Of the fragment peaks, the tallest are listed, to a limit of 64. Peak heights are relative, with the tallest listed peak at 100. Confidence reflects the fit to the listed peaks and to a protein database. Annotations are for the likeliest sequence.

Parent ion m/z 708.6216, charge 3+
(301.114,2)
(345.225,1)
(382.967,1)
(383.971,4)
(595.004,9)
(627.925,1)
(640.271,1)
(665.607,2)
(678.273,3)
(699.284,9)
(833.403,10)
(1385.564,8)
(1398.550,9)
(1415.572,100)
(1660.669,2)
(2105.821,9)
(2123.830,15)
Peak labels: y3 +IGR 345.225; y7 833.403; y11(2+) 640.271; y14 +EDH 1660.669; y17(3+) +NGY 665.607; b3 +[Acetyl]-SNG 301.114
Peptide: [Acetyl]-SNGYEDHMAEDC[Carbamidomethyl]RGDIGR
Est. probability: 90%
Calculated monoisotopic mass: 2122.8433 Da; Precursor error: -0.1 ppm; Source protein: ELAV-like protein 1 (ELAVL1, Q15717); Position in protein: 2-19; Neutral mass: 2122.843 Da; Order taken from the database: N2-G3, E5-H7, M8-D11, C12-D15, I16-R18

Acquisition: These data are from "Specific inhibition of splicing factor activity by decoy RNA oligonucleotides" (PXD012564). The material is from Homo sapiens. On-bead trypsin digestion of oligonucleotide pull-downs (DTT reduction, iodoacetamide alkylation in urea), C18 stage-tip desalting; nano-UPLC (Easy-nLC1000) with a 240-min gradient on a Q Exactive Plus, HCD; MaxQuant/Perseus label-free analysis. Sample conditions: strain: HEK293; material: nuclear extract; extract: biotinylated RNA oligonucleotide pull-down. The sample was digested using trypsin. Charge deconvolution was applied to those fragments whose charge was readable.